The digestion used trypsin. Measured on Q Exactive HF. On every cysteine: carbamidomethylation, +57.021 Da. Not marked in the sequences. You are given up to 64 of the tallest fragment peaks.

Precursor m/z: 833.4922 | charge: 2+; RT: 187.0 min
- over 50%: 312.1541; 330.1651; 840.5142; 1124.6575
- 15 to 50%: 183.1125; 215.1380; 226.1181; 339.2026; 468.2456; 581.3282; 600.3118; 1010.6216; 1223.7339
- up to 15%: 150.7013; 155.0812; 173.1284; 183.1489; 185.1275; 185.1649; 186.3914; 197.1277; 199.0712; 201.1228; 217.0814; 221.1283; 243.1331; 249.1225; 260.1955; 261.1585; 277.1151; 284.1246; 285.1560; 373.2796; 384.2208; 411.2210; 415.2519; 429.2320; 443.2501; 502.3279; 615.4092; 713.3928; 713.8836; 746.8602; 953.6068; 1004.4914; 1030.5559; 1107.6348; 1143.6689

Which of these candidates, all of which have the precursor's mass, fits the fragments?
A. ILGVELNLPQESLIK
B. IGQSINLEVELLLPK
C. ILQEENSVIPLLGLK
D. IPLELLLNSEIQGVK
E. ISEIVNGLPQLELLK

E
Series b and y, matched ions: 2 for A, 0 for B, 1 for C, 0 for D and 13 for E.

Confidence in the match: high, 99%
Labelled peaks: 260.1955 (y2), 373.2796 (y3), 502.3279 (y4), 615.4092 (y5), 840.5142 (y7), 953.6068 (y8), 1010.6216 (y9), 1124.6575 (y10), 1223.7339 (y11), 201.1228 (b2), 330.1651 (b3), 443.2501 (b4), 713.3928 (b7), 1107.6348 (y10-NH3), 183.1125 (b2-H2O), 312.1541 (b3-H2O), 173.1284 (a2), 415.2519 (a4), 199.0712 (internal SE-H2O), 215.1380 (internal EI-CO), 217.0814 (internal SE), 226.1181 (internal PQ), 243.1331 (internal EI), 285.1560 (internal NGL), 339.2026 (internal LPQ), 384.2208 (internal IVNG), 429.2320 (internal SEIV), 468.2456 (internal PQLE), 581.3282 (internal PQLEL)